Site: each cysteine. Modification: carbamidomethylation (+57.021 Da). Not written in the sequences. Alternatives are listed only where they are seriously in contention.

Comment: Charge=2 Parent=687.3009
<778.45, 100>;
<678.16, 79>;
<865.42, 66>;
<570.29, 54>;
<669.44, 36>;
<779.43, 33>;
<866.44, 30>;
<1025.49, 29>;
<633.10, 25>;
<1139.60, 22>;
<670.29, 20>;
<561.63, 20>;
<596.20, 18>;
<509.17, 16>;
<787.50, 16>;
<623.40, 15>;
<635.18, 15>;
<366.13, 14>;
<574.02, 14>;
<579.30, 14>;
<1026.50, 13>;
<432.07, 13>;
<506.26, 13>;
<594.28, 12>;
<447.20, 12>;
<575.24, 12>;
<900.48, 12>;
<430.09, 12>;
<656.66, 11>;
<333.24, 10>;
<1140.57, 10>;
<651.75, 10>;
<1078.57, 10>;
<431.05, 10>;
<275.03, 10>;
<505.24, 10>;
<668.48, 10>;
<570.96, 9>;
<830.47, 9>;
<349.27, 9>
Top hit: AYNCSPSFNWK [0.99]
Modifications: only the fixed ones; Calculated monoisotopic mass: 1372.5870 Da; Precursor mass error: +0.2 ppm; Protein: Isocitrate lyase (HNR31_001611, A0A7W0BYS1); Location: 307-317; Observed mass: 1372.587 Da; Peptide ends: one end was not made by the enzyme; Order taken from the database: P6-S7, W10-K11
Ions assigned:
333.24 y2
349.27 b3
447.20 y3
509.17 b4
570.29 y9++
594.28 y4
596.20 b5
651.75 y10++
678.16 prec-H2O++
778.45 y6
779.43 y6 M+1
865.42 y7
866.44 y7 M+1
1025.49 y8
1026.50 y8 M+1
1139.60 y9
1140.57 y9 M+1

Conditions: Sample origin: Thermaerobacillus caldiproteolyticus. Sample conditions: strain: 1A02591; material: culture supernatant (secretome); medium: casein medium (0.3% casein, 0.2% yeast extract, artificial seawater, pH 7.5); time: 12 h growth at 55°C; extract: TCA/acetone precipitated proteins, trypsin digest; genome: JAEILW000000000. Digestion: trypsin. Acquisition: CID on LTQ Orbitrap Elite. Expect fragment mass errors of up to 0.5 m/z.